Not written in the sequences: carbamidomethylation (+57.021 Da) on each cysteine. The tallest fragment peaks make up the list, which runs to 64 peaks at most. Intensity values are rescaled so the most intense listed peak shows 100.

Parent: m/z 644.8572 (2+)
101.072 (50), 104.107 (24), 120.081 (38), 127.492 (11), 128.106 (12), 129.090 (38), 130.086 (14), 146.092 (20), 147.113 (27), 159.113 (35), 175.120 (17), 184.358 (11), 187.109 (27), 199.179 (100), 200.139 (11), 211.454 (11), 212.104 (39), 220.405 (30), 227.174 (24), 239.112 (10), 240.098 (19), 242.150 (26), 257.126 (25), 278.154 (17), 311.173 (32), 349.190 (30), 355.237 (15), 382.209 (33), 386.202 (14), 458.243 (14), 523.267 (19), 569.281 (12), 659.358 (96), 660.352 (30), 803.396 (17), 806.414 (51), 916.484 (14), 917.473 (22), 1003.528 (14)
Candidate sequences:
* LLQQFPNVAMK, probability 0.99
Mods: none; Formula: C59H97N15O15S; Calculated mass: 1287.7009 Da; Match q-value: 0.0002; From protein: Protein DltD (dltD, A0A0H2US53); Order not shown by the fragments: P6-V8
Assignments:
a2 199.179
y6 659.358
y7 806.414
Q immonium 101.072
internal PN 212.104
F immonium 120.081
internal PNVA 382.209
internal PNV 311.173
y3 349.190
y1 147.113
internal LQ 242.150
internal QQ 257.126
b2 227.174
y8-NH3 917.473
y9-NH3++ 523.267
y2 278.154
b3 355.237
internal FPNV 458.243
y1-NH3 130.086

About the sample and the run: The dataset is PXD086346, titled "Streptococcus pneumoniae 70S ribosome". Organism(s): Streptococcus pneumoniae TIGR4. The protease here was trypsin. The spectra were recorded on Q Exactive HF.